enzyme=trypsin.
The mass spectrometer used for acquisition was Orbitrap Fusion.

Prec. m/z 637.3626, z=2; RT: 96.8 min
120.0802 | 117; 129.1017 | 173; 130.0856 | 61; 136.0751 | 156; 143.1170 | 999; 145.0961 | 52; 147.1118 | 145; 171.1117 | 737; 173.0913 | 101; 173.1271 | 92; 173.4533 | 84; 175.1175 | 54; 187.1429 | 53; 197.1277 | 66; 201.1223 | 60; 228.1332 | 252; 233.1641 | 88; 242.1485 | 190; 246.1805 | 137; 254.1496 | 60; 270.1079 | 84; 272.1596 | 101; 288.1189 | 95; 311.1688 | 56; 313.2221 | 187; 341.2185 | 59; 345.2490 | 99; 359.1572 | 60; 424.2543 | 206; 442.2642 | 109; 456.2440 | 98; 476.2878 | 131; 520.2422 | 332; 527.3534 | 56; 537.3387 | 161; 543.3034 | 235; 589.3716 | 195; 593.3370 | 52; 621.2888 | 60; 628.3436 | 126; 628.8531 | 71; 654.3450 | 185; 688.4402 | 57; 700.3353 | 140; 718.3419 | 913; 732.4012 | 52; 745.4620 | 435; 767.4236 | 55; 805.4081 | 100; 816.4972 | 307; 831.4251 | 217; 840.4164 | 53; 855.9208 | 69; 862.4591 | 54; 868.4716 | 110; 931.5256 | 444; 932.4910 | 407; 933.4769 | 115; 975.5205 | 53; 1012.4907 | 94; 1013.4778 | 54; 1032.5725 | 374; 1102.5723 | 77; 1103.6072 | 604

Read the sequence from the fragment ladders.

Charge 2+ and m/z 637.3626 put the neutral mass of the precursor at 1272.711 Da.

Reading the y ions from the C-terminus, with water plus a proton (19.018) as the start:
y1 147.1118: +128.0940 = K
y2 246.1805: +99.0687 = V
y3 345.2490: +99.0685 = V
y4 476.2878: +131.0388 = M
y5 589.3716: +113.0838 = L/I
y6 688.4402: +99.0686 = V
y7 745.4620: +57.0218 = G
y8 816.4972: +71.0352 = A
y9 931.5256: +115.0284 = D
y10 1032.5725: +101.0469 = T
y11 1103.6072: +71.0347 = A
Interval from the last y ion to the full peptide (MH+): 170.11 = a gap that could be A + V, or G + L/I

For the b series, read from the N-terminus and start from a proton (1.007):
b2 171.1117: +170.1044 = a gap that could be A + V, or G + L/I
b3 242.1485: +71.0368 = A

Sequence with mass gaps: <gap 170.1044>ATDAGVLMVVK. I and L are not distinguished.

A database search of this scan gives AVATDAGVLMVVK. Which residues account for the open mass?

AV weighs 170.106, for the gap of 170.1044.
Whole peptide: calculated 1272.711 Da, measured 1272.711.

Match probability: 99%
Fragment assignments: 129.1017 y1-H2O, 130.0856 y1-NH3, 143.1170 a2, 145.0961 internal AT-CO, 147.1118 y1, 171.1117 b2, 173.0913 internal AT, 242.1485 b3, 246.1805 y2, 254.1496 internal VAT-H2O, 270.1079 internal ATD-H2O, 272.1596 internal VAT, 288.1189 internal ATD, 345.2490 y3, 359.1572 internal ATDA, 476.2878 y4, 543.3034 y11-H2O²⁺, 589.3716 y5, 628.8531 parent-NH3²⁺, 688.4402 y6, 745.4620 y7, 816.4972 y8, 931.5256 y9, 1032.5725 y10, 1103.6072 y11
Another precursor seems to contribute: GLGLTLPTPM[Oxidation]EK [z=2] - 228.1332 b3, 341.2185 b4, 442.2642 b5, 520.2422 y4, 621.2888 y5, 718.3419 y6, 831.4251 y7, 1102.5723 y10